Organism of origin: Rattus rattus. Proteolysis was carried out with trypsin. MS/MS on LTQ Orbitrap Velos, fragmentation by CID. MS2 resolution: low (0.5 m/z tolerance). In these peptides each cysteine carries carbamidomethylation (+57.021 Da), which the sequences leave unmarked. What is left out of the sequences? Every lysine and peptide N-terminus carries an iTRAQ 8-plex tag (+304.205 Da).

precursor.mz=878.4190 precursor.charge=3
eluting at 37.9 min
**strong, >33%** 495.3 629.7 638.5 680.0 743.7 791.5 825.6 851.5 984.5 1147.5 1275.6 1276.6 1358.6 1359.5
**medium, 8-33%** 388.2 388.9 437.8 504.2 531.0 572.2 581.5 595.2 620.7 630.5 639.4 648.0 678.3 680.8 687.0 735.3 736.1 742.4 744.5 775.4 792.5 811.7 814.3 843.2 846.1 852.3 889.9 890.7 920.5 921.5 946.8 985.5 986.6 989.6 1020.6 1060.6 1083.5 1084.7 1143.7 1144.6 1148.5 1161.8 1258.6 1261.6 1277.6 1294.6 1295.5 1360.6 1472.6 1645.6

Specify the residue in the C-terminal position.
Arginine (R).

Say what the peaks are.
  595.2 y4
  742.4 y5
  984.5 y7
  1147.5 y8
  1261.6 y9
  1358.6 y10
  680.0 y10²⁺
  1472.6 y11
  775.4 b4
  388.2 b4²⁺
  437.8 b5²⁺
  989.6 b6
  495.3 b6²⁺
  1060.6 b7
  531.0 b7²⁺
  1161.8 b8
  581.5 b8²⁺
  1275.6 b9
  638.5 b9²⁺
  687.0 b10²⁺
  743.7 b11²⁺
  825.6 b12²⁺
  889.9 b13²⁺
  946.8 b14²⁺
  1143.7 b8-H2O
  1258.6 b9-NH3
  678.3 b10-NH3²⁺ or b10-H2O²⁺
  985.5 y7 M+1
  1148.5 y8 M+1
  1276.6 b9 M+1
  1359.5 y10 M+1

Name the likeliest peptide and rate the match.
RAQDVDATNPNYEIM[Oxidation]CM[Oxidation]IR
Posterior probability: 0.99

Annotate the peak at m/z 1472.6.
m/z 1472.6, ion y11, the last 11 residues (NPNYEIMCMIR), charge 1+.

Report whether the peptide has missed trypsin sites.
The chain stayed uncut after R1, which makes 1.

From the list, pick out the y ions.
y4, y5, y7, y8, y9, y10 and y11.

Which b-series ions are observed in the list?
b4, b5, b6, b7, b8, b9, b10, b11, b12, b13 and b14.